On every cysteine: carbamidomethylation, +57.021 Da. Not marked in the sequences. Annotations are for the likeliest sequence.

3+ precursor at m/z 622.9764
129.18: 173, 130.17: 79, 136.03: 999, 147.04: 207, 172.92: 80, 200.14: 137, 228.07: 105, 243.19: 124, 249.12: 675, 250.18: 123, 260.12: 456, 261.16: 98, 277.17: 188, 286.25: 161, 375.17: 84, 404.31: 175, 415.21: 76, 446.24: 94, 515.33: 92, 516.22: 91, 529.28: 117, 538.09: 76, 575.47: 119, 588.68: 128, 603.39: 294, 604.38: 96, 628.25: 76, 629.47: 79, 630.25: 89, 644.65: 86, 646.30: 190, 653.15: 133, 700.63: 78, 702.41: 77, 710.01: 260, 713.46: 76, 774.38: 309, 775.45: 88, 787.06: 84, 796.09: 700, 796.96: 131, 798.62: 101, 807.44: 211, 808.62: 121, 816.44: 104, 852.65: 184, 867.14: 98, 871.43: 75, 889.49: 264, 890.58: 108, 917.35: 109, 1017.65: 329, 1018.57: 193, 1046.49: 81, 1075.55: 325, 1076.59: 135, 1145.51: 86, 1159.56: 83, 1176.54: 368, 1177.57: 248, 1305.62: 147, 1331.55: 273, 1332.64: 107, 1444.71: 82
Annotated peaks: 136.03 (Y immonium); 147.04 (y(1)); 243.19 (y(2)-NH3); 249.12 (a(2)); 260.12 (y(2)); 277.17 (b(2)); 375.17 (y(3)); 446.24 (y(4)); 529.28 (y(9)-H2O++); 588.68 (y(10)++); 628.25 (y(6)-H2O); 646.30 (y(6)); 653.15 (y(11)++); 700.63 (y(12)-H2O++); 702.41 (b(12)-H2O++); 710.01 (y(12)++); 774.38 (y(7)); 775.45 (y(7) iso1); 787.06 (y(14)-H2O++); 796.09 (y(14)++); 852.65 (y(15)++); 871.43 (y(8)-H2O); 889.49 (y(8)); 890.58 (y(8) iso1); 1075.55 (y(9)); 1076.59 (y(9) iso1); 1159.56 (y(10)-NH3); 1176.54 (y(10)); 1177.57 (y(10) iso1); 1305.62 (y(11))
Hits: {"YLGDLETWDKAEADLK": "very high"}
Chemical formula: C84H127N19O29
Calculated mass: 1865.9047 Da
Mass error: +1.4 ppm
Matched intensity: 62%
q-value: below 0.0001
Measured neutral mass: 1865.907 Da
Order not shown by the fragments: G3-D4, A11-E12

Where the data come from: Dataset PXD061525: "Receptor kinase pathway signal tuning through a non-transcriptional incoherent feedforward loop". The sample is from Arabidopsis thaliana. Enzyme used for proteolysis: trypsin. Spectrometer: Orbitrap Fusion. Fragment masses are of low resolution, good to about 0.5 m/z.